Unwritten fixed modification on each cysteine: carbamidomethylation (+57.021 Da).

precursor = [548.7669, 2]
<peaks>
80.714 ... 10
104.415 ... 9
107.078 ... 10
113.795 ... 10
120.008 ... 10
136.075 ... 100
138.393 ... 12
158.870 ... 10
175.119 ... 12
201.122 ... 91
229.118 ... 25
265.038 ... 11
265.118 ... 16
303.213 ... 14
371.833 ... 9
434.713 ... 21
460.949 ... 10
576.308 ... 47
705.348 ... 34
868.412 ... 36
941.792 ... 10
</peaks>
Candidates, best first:
1) DLYEGTDRK	99%
Monoisotopic mass: 1095.5197 Da
Error: -0.4 ppm
Explained intensity: 72%
Bond coverage: 4 of 8
From protein: Catalase-peroxidase (katG, A0A1L9UU10)
Location: 688-696
Annotation: imm Y at 136.075, a2 at 201.122, b2 at 229.118, y2 at 303.213, y7^2 at 434.713, y5 at 576.308, y6 at 705.348, y7 at 868.412

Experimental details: This sample is of Aspergillus brasiliensis CBS 101740 origin. Shotgun proteomics compared Aspergillus brasiliensis conidia exposed to a high-fluence pulsed-light treatment (xenon lamp) with untreated conidia, to assess molecular alterations such as oxidative damage. Four biological replicates per condition, label-free. Sample details: strain: CBS 101740; material: conidia; treatment: untreated control; dose: 0 J/cm2. Digestion: trypsin. Instrument: Q Exactive HF.